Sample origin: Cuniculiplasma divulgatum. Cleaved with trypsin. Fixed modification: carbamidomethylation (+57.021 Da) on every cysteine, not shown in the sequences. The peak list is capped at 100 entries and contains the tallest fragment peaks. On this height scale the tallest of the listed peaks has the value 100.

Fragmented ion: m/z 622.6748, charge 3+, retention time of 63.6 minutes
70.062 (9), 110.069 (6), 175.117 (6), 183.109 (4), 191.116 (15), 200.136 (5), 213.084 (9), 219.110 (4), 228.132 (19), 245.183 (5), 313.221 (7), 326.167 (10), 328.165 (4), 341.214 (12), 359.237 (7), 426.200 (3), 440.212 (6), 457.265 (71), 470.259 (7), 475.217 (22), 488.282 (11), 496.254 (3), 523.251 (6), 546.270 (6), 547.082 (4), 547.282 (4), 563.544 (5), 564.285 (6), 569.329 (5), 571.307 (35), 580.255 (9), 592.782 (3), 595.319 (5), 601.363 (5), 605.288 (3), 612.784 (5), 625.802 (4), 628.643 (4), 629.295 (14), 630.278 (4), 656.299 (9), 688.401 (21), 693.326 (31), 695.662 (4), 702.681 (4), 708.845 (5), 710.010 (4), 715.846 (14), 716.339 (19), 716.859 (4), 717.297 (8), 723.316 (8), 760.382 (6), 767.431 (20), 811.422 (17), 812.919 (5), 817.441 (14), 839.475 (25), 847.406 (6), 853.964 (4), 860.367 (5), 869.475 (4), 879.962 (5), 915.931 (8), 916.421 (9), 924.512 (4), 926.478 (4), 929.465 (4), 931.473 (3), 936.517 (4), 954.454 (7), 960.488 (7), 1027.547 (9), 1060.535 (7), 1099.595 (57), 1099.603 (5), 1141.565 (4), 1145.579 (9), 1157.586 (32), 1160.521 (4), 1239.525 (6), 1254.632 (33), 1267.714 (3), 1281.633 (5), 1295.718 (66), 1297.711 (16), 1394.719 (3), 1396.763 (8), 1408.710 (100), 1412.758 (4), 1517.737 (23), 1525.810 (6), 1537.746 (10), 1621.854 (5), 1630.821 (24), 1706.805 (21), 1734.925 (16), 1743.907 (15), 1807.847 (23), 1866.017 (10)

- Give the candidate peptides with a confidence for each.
  VGAIEVNRPYPVNPDIL (confidence 99%)

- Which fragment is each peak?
  457.27	y4
1295.72	b12
1099.60	b10
571.31	y5
839.48	b8
767.43	y7
228.13	b3
811.42	b15(2+)
1734.93	b16
1297.71	y11
341.21	b4
1866.02	prec
1027.55	y9
1396.76	y12
470.26	b5
440.21	internal-NPDI
1525.81	y13
523.25	internal-PVNPD
245.18	y2
200.14	a3
1621.85	b15
569.33	b6
936.52	b9
426.20	internal-VNPD
1267.71	a12

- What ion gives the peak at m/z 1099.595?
  m/z 1099.595 = b10; the first 10 residues (VGAIEVNRPY), charge 1+.

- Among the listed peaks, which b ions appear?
  b3, b4, b5, b6, b8, b9, b10, b12, b15 and b16.